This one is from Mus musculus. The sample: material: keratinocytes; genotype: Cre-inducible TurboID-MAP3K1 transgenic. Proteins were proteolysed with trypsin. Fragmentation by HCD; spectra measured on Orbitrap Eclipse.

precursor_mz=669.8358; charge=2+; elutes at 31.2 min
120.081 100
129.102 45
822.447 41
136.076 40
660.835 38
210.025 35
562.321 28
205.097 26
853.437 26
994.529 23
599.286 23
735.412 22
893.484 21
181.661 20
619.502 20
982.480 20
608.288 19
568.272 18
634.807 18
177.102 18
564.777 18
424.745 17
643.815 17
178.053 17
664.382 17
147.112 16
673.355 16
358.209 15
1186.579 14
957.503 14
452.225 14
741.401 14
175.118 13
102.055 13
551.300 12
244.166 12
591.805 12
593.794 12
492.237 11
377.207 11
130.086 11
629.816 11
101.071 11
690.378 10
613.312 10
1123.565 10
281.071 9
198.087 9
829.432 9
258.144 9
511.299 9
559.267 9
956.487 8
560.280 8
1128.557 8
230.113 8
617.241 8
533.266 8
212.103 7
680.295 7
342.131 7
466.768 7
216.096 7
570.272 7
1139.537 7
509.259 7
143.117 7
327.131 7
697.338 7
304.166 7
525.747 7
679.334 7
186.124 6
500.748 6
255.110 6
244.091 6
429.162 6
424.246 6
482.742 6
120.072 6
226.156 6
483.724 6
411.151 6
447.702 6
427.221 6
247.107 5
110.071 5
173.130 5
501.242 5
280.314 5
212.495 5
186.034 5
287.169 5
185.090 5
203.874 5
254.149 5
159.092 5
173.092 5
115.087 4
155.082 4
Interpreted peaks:
  822.447 y7
  136.076 Y immonium
  660.835 prec-H2O++
  994.529 y9
  735.412 y6
  893.484 y8
  664.382 y5
  452.225 y3
  175.118 y1
  102.055 E immonium
  551.300 y4
  101.071 a1
  1123.565 y10
  198.087 b2-H2O
  230.113 internal-ASA
  212.103 internal-ASA-H2O
  216.096 b2
  327.131 b3-H2O
  429.162 b4-NH3
Best hit: QSETASALVNYR
Probability correct: 99%
Could also be: none
Modified residues: none; Precursor mass error: -0.4 ppm; Matched intensity: 25%; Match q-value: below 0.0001; Measured neutral mass: 1337.657 Da